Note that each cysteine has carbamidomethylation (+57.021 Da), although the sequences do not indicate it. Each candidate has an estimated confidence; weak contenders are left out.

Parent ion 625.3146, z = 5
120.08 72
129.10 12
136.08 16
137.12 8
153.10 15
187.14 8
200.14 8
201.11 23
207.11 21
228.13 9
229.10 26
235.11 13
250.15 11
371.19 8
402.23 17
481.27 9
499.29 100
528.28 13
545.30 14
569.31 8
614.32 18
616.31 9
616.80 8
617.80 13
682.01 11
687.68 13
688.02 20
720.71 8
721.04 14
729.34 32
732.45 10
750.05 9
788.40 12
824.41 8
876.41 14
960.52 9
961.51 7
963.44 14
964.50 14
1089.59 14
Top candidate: PMINLYTDKDTGKPKGEATVSFDDPPSAK (strong)
Mods: none
Formula: C137H216N34O47S
Calculated monoisotopic mass: 3121.5278 Da
Precursor mass error: +2.8 ppm
Protein: TATA-binding protein-associated factor 2N (TAF15, Q92804)
Residues: 269-297
Organism: Homo sapiens
Precursor neutral mass: 3121.537 Da
Order not shown by the fragments: P1-M2, I3-L5, Y6-E17, A18-T19, P26-K29
Identified fragments: 402.23 -> y4, 499.29 -> y5, 250.15 -> y5^2+, 614.32 -> y6, 729.34 -> y7, 876.41 -> y8, 963.44 -> y9, 617.80 -> y12^2+, 229.10 -> b2, 569.31 -> b5, 687.68 -> b19^3+, 720.71 -> b20^3+, 129.10 -> y1-H2O, 200.14 -> y2-H2O, 481.27 -> y5-H2O, 201.11 -> a2, 207.11 -> internal-SF-CO, 228.13 -> internal-IN, 235.11 -> internal-SF, 120.08 -> F immonium, 136.08 -> Y immonium, 688.02 -> b19^3+ isotope, 721.04 -> b20^3+ isotope

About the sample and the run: The sample was sourced from Homo sapiens. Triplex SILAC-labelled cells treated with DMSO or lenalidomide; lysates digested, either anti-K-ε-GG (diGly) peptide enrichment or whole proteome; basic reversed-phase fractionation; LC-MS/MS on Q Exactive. Sample details: extract: whole proteome; method: triplex SILAC (light/medium/heavy), basic reversed-phase fractionation, Q Exactive; silac mix: light DMSO, medium lenalidomide 1 uM, heavy lenalidomide 10 uM; fraction: 09. Proteolytic enzyme: trypsin. Ion dissociation was performed by HCD.